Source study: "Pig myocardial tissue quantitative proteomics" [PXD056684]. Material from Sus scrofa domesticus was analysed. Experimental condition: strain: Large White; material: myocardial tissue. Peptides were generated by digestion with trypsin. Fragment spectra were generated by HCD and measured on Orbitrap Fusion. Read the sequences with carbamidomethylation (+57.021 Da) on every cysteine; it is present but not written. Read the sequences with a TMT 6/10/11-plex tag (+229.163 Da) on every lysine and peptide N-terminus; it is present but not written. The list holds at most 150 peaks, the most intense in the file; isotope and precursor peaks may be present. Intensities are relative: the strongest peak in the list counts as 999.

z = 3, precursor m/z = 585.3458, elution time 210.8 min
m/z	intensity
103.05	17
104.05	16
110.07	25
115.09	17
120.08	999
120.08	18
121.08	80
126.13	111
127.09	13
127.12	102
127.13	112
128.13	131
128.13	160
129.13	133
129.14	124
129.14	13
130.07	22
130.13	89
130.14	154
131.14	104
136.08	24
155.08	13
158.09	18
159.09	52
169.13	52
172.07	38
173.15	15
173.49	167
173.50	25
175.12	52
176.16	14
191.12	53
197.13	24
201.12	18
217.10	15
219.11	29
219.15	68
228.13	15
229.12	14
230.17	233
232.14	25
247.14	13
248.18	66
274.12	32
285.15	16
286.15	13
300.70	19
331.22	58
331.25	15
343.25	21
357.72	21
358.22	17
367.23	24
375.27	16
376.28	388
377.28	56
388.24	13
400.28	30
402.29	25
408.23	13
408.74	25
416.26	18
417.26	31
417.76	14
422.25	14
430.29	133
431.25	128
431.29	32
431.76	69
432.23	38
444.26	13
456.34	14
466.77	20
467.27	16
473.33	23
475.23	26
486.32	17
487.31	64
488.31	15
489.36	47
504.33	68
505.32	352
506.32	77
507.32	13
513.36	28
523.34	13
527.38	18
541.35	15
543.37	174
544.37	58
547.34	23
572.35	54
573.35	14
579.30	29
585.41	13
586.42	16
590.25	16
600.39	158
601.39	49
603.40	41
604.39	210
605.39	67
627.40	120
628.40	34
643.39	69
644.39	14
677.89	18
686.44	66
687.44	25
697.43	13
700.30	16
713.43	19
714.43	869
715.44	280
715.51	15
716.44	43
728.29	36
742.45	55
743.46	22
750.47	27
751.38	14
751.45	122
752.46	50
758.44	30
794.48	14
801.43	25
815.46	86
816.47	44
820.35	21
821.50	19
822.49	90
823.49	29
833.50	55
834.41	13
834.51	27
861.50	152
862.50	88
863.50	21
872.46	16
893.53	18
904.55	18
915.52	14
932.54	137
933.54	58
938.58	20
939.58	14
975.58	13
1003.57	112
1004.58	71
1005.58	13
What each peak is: 120.08 (imm(F)) | 121.08 (imm(F) isotope) | 126.13 (reporter ion) | 127.12 (reporter ion) | 127.13 (reporter ion) | 128.13 (reporter ion) | 128.13 (reporter ion) | 129.13 (reporter ion) | 129.14 (reporter ion) | 129.14 (reporter ion) | 130.13 (reporter ion) | 130.14 (reporter ion) | 131.14 (reporter ion) | 172.07 (internal GN) | 191.12 (internal FA-28) | 201.12 (internal VQ(deam)-28) | 219.11 (internal FA) | 219.15 (internal FV-28) | 229.12 (internal VQ(deam)) | 230.17 (tag ion) | 247.14 (internal FV) | 285.15 (internal LGN) | 331.22 (b1) | 376.28 (y1) | 377.28 (y1 isotope) | 402.29 (a2) | 430.29 (b2) | 431.29 (b2 isotope) | 487.31 (y2-18) | 488.31 (y2-18 isotope) | 505.32 (y2) | 506.32 (y2 isotope) | 507.32 (y2 2nd isotope) | 543.37 (b3) | 544.37 (b3 isotope) | 600.39 (b4) | 601.39 (b4 isotope) | 604.39 (y3) | 605.39 (y3 isotope) | 686.44 (a5) | 687.44 (a5 isotope) | 714.43 (b5) | 715.44 (b5 isotope) | 716.44 (b5 2nd isotope) | 751.45 (y4) | 752.46 (y4 isotope) | 822.49 (y5) | 823.49 (y5 isotope) | 833.50 (a6) | 834.51 (a6 isotope) | 861.50 (b6) | 862.50 (b6 isotope) | 863.50 (b6 2nd isotope) | 893.53 (y6) | 904.55 (a7) | 915.52 (b7-17) | 932.54 (b7) | 933.54 (b7 isotope) | 975.58 (a8) | 1003.57 (b8) | 1004.58 (b8 isotope) | 1005.58 (b8 2nd isotope)
Putative peptide: TVLGNFAAFVQ(deam)K [0.95]
Modified residues: deamidation on Q11
Calculated monoisotopic mass: 1753.0180 Da
Error: -1.4 ppm
Matched intensity: 73%
Cleavages seen: 11 of 11
Order not fixed by the main ion series: none